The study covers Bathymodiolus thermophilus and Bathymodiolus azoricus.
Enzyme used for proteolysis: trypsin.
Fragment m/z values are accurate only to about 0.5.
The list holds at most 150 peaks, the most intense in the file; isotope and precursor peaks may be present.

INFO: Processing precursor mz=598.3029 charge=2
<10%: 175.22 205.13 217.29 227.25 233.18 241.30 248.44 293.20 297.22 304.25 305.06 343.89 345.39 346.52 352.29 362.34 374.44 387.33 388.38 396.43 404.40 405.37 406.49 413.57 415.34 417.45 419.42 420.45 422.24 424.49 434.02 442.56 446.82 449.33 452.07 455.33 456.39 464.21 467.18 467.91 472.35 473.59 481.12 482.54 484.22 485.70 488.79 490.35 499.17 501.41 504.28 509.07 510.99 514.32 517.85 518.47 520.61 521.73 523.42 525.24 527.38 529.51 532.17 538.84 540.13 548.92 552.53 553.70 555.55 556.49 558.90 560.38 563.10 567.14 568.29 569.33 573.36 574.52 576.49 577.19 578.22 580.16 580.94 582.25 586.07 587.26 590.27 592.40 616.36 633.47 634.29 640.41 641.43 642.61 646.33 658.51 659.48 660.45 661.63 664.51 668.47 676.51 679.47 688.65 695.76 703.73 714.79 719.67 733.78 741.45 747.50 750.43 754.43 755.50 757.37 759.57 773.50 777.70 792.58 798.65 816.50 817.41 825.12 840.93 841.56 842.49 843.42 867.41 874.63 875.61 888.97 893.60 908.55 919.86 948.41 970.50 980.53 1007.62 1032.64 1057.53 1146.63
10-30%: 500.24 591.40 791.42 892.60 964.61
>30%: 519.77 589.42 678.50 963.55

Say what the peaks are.
precursor-H2O²⁺: 589.42
y7: 678.50
y10: 963.55
y9: 892.60
b5-H2O: 500.24
y10 M+1: 964.61
y6: 591.40
y8: 791.42
y4: 419.42
y7 M+1: 679.47
b2: 233.18
b7-H2O: 658.51
b5: 518.47
b3: 304.25
y9 M+1: 893.60
b5-H2O M+1: 501.41
y9-NH3: 875.61
a2: 205.13
b4: 405.37
y7-H2O: 660.45
b4-H2O: 387.33
y9-H2O: 874.63
b8-H2O: 759.57
y8 M+1: 792.58
b10: 948.41
y6-H2O: 573.36
y6 M+1: 592.40
y3: 362.34
b9-H2O: 816.50
a5: 490.35
y4 M+1: 420.45
b7-H2O M+1: 659.48

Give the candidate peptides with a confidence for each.
TMATLSATGNTK (very strong, 99%)